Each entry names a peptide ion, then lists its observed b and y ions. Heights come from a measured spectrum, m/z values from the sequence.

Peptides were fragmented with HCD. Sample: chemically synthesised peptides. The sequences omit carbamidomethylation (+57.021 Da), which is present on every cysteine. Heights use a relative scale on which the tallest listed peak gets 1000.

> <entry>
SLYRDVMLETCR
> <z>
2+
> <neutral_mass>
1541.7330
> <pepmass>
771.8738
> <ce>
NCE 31
m/z|intensité|attribution
175.12|860|y1
201.12|326|b2
335.15|128|y2
364.19|81|b3
436.20|1000|y3
520.29|279|b4
565.24|326|y4
590.28|174|y9++
604.80|47|b10++
635.31|628|b5
671.82|128|y10++
678.32|442|y5
728.36|116|y11++
734.38|233|b6
809.36|698|y6
865.42|337|b7
908.43|768|y7
978.51|407|b8
1023.46|814|y8
1107.55|988|b9
1208.60|244|b10
1368.63|256|b11

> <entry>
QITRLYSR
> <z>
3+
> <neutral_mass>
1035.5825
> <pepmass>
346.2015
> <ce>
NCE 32
m/z|intensité|attribution
175.12|580|y1
262.15|410|y2
347.70|250|y5++
398.23|1000|y6++
425.21|440|y3
431.74|30|b7++
454.77|240|y7++
538.30|400|y4

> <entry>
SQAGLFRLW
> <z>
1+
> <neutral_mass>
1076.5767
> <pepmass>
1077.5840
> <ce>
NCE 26
m/z|intensité|attribution
344.16|50|b4
457.24|250|b5
474.28|90|y3
604.31|220|b6
621.35|90|y4
760.41|870|b7
791.46|80|y6
862.49|150|y7
873.49|1000|b8

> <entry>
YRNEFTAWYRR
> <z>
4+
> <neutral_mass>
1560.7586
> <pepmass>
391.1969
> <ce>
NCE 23
m/z|intensité|attribution
175.12|20|y1
282.13|70|b4++
284.82|20|y6+++
320.17|30|b2
340.68|80|y4++
355.67|10|b5++
376.20|290|y5++
426.73|1000|y6++
434.21|100|b3
466.91|100|y10+++
500.26|270|y7++
563.26|260|b4
564.78|10|y8++
621.80|10|y9++
710.33|30|b5

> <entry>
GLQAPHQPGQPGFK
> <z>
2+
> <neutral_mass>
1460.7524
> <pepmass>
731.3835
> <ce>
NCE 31
m/z|intensité|attribution
147.11|90|y1
171.11|80|b2
294.18|70|y2
299.17|250|b3
351.20|20|y3
370.21|100|b4
448.26|490|y4
498.26|80|y9++
546.78|160|y10++
576.31|20|y5
582.30|60|y11++
604.32|60|b6
633.34|20|y6
646.33|60|y12++
730.39|530|y7
732.38|1000|b7
858.45|70|y8
886.45|20|b9
995.51|70|y9
1014.51|160|b10
1092.56|300|y10
1163.60|40|y11

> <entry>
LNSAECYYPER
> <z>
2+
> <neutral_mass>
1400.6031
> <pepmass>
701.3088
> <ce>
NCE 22
m/z|intensité|attribution
175.12|60|y1
228.13|490|b2
304.16|30|y2
315.17|170|b3
386.20|70|b4
401.21|1000|y3
444.19|10|y6++
508.71|30|y7++
515.25|110|b5
544.23|10|y8++
564.28|370|y4
587.75|120|y9++
644.77|130|y10++
675.28|60|b6
727.34|220|y5
838.34|60|b7
887.37|370|y6
1001.40|100|b8
1016.41|330|y7
1087.45|160|y8
1174.48|440|y9
1227.50|10|b10
1288.53|40|y10

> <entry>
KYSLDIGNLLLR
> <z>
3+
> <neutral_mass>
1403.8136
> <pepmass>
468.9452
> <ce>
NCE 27
m/z|intensité|attribution
175.12|160|y1
201.15|20|y3++
257.69|50|y4++
288.20|610|y2
292.17|40|b2
304.16|30|b5++
314.71|20|y5++
379.20|40|b3
389.21|20|b7++
399.76|10|y7++
401.29|920|y3
446.23|10|b8++
492.28|100|b4
502.77|30|b9++
514.37|360|y4
607.31|1000|b5
628.41|320|y5
685.44|430|y6
720.39|130|b6
777.41|120|b7
798.52|20|y7
891.46|210|b8
1004.54|40|b9

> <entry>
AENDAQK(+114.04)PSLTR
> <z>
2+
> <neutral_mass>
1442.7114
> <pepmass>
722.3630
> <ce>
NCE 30
m/z|intensité|attribution
175.12|80|y1
201.09|120|b2
276.17|70|y2
315.13|70|b3
430.16|110|b4
472.27|30|y7++
476.28|60|y4
501.19|70|b5
507.79|30|y8++
565.30|60|y9++
573.34|1000|y5
622.32|90|y10++
629.25|50|b6
686.84|30|y11++
815.47|380|y6
871.39|110|b7
943.53|260|y7
1014.57|200|y8
1129.60|100|y9
1243.64|80|y10

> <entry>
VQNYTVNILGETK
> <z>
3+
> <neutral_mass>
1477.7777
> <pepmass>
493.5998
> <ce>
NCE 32
m/z|intensité|attribution
147.11|428|y1
228.13|1000|b2
248.16|114|y2
274.16|86|y5++
342.18|686|b3
434.22|886|y4
505.24|428|b4
547.31|971|y5
606.29|543|b5
660.39|200|y6
705.36|286|b6
774.44|400|y7
819.40|428|b7
932.48|143|b8

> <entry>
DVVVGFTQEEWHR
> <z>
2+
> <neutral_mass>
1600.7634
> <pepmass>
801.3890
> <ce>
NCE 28
m/z|intensité|attribution
175.12|120|y1
215.10|630|b2
312.18|110|y2
314.17|800|b3
413.24|90|b4
442.70|10|y6++
470.26|100|b5
493.23|40|y7++
498.26|130|y3
566.76|50|y8++
595.27|260|y9++
617.33|40|b6
627.30|110|y4
644.81|400|y10++
694.34|250|y11++
718.38|20|b7
743.88|20|y12++
756.34|120|y5
884.40|160|y6
975.48|10|b9
985.45|360|y7
1132.52|230|y8
1189.54|1000|y9
1288.61|430|y10
1387.68|70|y11
1427.66|10|b12

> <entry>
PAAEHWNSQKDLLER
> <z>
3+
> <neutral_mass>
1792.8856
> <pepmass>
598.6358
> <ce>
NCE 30
m/z|intensité|attribution
169.10|476|b2
175.12|286|y1
240.13|238|b3
369.18|143|b4
387.23|95|y6++
403.68|95|b7++
417.25|48|y3
447.20|95|b8++
494.77|95|y8++
506.24|238|b5
511.23|95|b9++
530.33|333|y4
551.80|95|y9++
632.79|95|b11++
644.84|238|y10++
645.36|762|y5
713.37|619|y11++
773.45|333|y6
777.89|238|y12++
806.36|95|b7
813.41|1000|y13++
848.92|1000|y14++
893.39|95|b8
988.54|143|y8
1021.45|95|b9
1102.59|190|y9
1288.66|95|y10